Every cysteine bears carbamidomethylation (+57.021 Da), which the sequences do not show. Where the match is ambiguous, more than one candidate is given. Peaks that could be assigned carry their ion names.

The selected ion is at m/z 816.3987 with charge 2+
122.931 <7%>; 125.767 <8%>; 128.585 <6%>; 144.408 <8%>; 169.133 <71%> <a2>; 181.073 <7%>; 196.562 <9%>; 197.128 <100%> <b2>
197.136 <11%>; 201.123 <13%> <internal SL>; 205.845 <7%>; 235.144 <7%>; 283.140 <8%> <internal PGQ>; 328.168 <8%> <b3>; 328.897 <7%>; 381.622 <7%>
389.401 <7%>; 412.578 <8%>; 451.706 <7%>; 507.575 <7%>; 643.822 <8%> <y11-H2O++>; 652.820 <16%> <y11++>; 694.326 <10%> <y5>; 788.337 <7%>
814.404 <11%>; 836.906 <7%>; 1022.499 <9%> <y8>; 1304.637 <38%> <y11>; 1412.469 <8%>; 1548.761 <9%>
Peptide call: PVMPGQSLQTEMWK (confidence 0.80)
Neutral mass: 1630.783 Da

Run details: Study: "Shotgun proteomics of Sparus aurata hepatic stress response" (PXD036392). The sample analysed here came from Sparus aurata. Recorded for this sample: material: liver; trial: overcrowding; time: 54 days. Enzyme: trypsin. MS instrument: Q Exactive.